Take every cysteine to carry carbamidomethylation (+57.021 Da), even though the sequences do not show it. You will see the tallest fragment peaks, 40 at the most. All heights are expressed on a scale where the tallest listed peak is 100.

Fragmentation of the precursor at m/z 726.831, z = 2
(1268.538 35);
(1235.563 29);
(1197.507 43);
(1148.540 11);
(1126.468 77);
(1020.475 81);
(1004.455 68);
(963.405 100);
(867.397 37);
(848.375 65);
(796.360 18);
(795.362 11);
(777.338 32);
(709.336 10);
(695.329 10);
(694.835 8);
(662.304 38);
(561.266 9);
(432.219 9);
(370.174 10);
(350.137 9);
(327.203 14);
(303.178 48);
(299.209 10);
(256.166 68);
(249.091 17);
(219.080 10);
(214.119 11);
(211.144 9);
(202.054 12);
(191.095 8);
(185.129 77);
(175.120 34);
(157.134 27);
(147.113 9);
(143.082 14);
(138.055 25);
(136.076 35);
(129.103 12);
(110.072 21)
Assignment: LAAAYDADTEQER
Certainty: 0.99
PTMs: none | Explained intensity: 57% | Neutral mass: 1451.647 Da
Assignments: 175.120 -> y_1, 432.219 -> y_3, 561.266 -> y_4, 777.338 -> y_6, 848.375 -> y_7, 963.405 -> y_8, 1126.468 -> y_9, 1197.507 -> y_10, 1268.538 -> y_11, 185.129 -> b_2, 256.166 -> b_3, 327.203 -> b_4, 157.134 -> a_2, 299.209 -> a_4, 143.082 -> internal AA, 214.119 -> internal AAA, 350.137 -> internal AYD, 136.076 -> Imm-Y

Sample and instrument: This sample is of Streptomyces rimosus subsp. rimosus origin. The digesting enzyme was trypsin. The mass spectrometer used for acquisition was Q Exactive HF. These are deconvoluted peaks, so an ion of higher charge, the precursor included, can appear at its 1+ m/z.